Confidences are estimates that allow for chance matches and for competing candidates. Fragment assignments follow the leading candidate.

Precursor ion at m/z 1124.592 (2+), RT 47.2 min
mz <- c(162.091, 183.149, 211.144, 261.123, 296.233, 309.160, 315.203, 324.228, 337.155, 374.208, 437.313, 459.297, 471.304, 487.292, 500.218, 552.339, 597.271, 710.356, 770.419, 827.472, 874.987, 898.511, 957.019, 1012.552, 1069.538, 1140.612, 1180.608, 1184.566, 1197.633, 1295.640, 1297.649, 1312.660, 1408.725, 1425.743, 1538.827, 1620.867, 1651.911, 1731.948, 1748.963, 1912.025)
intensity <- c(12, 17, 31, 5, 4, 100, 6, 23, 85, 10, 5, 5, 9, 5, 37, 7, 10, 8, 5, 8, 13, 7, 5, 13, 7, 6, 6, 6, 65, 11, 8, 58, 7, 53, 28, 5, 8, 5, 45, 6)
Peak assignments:
y3 315.20
y4 471.30
y7 827.47
y8 898.51
y9 1012.55
y10 1140.61
y11 1197.63
y12 1312.66
y13 1425.74
y14 1538.83
y15 1651.91
y16 1748.96
y16++ 874.99
y17 1912.03
b2 337.16
b3 500.22
b4 597.27
b5 710.36
y11-NH3 1180.61
y12-NH3 1295.64
y13-NH3 1408.73
y16-NH3 1731.95
a2 309.16
int(PI-CO) 183.15
int(PI) 211.14
int(YP) 261.12
int(PII) 324.23
int(YPI) 374.21
int(PIII) 437.31
int(YPII) 487.29
int(PIIID) 552.34
Ranking:
* [+26.0157]-FYYPIIIDGQNANIERPAK: 90%
Modifications: an acetaldehyde adduct on the N-terminus
Theoretical neutral mass: 2247.1688 Da
Matched intensity: 93%
Bonds covered: 13 of 18
Protein match: Hypothetical lipoprotein (Fjoh_4673, A5FAT9)
Organism: Flavobacterium johnsoniae
Precursor neutral mass: 2247.169 Da

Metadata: The analysed material came from Flavobacterium johnsoniae UW101. The sample: strain: UW101; extract: SDS-PAGE gel bands, trypsin digest. The peptides come from proteins digested with trypsin. The instrument in this experiment was Orbitrap Fusion Lumos.